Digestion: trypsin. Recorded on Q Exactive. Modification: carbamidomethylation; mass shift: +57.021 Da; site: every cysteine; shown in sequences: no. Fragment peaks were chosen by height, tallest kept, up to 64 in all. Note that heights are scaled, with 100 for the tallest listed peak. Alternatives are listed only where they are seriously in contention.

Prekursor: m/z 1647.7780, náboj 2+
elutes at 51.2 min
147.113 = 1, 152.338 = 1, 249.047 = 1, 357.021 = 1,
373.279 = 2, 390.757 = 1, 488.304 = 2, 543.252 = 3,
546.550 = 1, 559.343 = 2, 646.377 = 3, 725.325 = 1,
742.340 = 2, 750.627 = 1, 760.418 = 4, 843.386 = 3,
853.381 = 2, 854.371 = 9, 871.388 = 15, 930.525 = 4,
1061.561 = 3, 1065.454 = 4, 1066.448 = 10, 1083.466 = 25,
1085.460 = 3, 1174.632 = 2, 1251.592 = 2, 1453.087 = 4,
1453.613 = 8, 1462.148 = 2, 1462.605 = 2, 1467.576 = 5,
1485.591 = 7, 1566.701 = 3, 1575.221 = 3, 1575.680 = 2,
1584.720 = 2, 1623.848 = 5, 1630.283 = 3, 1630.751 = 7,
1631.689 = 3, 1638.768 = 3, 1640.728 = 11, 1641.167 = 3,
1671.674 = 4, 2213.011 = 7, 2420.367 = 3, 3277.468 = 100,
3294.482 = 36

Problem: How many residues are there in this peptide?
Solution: Its length is 30 residues.

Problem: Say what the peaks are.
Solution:
147.11	y_1+ +K
373.28	y_3+ +LL
488.30	y_4+ +D
559.34	y_5+ +A
646.38	y_6+ +S
760.42	y_7+ +N
930.53	y_9+ +GL
1061.56	y_10+ +M
1174.63	y_11+ +L
1623.85	y_15+
543.25	b_4+
742.34	b_6+ +QA
871.39	b_7+ +E
1083.47	b_9+ +PD
1485.59	b_13+
1671.67	b_15+ +AD
1575.22	y_29-NH3++
725.33	b_6-NH3+
853.38	b_7-H2O+
854.37	b_7-NH3+
1065.45	b_9-H2O+
1066.45	b_9-NH3+
1467.58	b_13-H2O+
1638.77	precursor-H2O++

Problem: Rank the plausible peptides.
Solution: QREEQAEPDGTEDADKSAYLMGLNSADLLK
How sure: 0.99
Could also be: none

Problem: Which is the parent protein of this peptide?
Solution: Myosin-6 (Myh6, Q02566), residues 369 to 398.